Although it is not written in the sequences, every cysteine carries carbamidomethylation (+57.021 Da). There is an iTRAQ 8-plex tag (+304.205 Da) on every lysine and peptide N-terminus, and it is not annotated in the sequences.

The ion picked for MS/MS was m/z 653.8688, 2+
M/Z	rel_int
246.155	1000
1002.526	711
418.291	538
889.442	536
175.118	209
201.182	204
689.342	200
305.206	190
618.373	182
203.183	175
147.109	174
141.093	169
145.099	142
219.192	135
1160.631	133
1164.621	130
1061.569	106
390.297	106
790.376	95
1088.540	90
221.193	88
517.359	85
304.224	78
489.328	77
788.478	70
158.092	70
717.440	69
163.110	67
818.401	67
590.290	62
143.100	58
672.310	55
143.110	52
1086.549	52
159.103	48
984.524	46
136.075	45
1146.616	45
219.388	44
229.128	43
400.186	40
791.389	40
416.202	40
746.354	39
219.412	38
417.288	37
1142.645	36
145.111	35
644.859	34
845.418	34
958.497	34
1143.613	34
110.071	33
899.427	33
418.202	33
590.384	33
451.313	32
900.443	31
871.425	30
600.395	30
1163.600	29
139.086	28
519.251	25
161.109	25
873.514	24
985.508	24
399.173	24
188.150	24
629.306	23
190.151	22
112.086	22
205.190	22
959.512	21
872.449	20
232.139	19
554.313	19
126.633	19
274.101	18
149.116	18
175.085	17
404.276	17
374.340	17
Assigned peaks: 112.086 imm(R-NH3); 158.092 y1-NH3; 175.118 y1; 229.128 y2-NH3; 246.155 y2; 274.101 TGD internal; 390.297 a1; 400.186 y4-H2O; 418.202 y4; 418.291 b1; 489.328 b2; 519.251 y5; 590.290 y6; 590.384 a3; 618.373 b3; 644.859 prec-H2O++; 689.342 y7; 717.440 b4; 788.478 b5; 818.401 y8; 871.425 y9-H2O; 889.442 y9; 1061.569 b8
Peptide matches:
* LAEVATGDAR | confident, 99%
Modifications: only the fixed ones
Chemical formula: C48[13C]7H95N16[15N]O19
Calculated mass: 1305.7195 Da
Precursor mass error: +2.7 ppm
Cleavages seen: 8 of 9
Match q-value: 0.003
From protein: 14-3-3 protein zeta (C7M84_000361, A0A423TWV0)
Order not fixed by the main ion series: G7-D8

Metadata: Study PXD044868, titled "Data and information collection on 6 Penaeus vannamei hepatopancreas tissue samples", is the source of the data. The sample comes from Penaeus vannamei. Sample conditions: material: hepatopancreas; treatment: white spot syndrome virus infection; time: 12 h post infection. Protease: trypsin. MS instrument: Q Exactive HF.